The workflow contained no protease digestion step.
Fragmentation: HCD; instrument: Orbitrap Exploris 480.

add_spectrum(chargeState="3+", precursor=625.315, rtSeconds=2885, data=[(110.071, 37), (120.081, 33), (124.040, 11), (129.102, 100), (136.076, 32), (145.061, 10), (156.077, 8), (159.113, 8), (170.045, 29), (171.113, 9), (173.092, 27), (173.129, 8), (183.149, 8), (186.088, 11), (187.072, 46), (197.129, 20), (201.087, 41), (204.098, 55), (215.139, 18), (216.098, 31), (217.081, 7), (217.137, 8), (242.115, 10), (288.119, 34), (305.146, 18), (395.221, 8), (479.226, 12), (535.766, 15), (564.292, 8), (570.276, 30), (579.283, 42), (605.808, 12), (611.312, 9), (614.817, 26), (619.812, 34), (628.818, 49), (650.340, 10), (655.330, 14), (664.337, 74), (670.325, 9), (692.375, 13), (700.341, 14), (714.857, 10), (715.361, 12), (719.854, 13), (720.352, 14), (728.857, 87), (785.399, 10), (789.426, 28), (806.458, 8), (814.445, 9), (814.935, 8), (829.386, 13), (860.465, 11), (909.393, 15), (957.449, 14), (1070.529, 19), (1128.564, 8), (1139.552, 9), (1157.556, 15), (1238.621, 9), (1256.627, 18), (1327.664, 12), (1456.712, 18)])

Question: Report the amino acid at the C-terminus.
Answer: A, alanine.

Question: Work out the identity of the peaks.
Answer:
  204.10 y(2)
  305.15 y(3)
  201.09 b(2)
  700.34 b(6)
  829.39 b(7)
  957.45 b(8)
  479.23 b(8) 2+
  1070.53 b(9)
  535.77 b(9) 2+
  1157.56 b(10)
  579.28 b(10) 2+
  1256.63 b(11)
  628.82 b(11) 2+
  1327.66 b(12)
  664.34 b(12) 2+
  1456.71 b(13)
  728.86 b(13) 2+
  785.40 b(14) 2+
  186.09 y(2)-H2O
  187.07 y(2)-NH3
  288.12 y(3)-NH3
  1139.55 b(10)-H2O
  570.28 b(10)-H2O 2+
  1238.62 b(11)-H2O
  619.81 b(11)-H2O 2+
  655.33 b(12)-H2O 2+
  719.85 b(13)-H2O 2+
  173.09 a(2)
  171.11 internal-VA
  197.13 internal-IT-H2O
  215.14 internal-IT
  216.10 internal-TN
  110.07 immonium H
  136.08 immonium Y
  720.35 b(13)-H2O 2+ M+1

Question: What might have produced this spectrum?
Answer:
#1 AEKAYHEQLSVAEITNA | firm

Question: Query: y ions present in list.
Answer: y2 and y3.

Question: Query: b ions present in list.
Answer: b2, b6, b7, b8, b9, b10, b11, b12, b13 and b14.

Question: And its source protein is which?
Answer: Tubulin alpha-1A chain (TUBA1A, Q71U36, Homo sapiens), residues 278 to 294; it is shared, with other genes numbering 4.

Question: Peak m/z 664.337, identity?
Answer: It is b(12) 2+ at m/z 664.337: the first 12 residues (AEKAYHEQLSVA), charge 2+.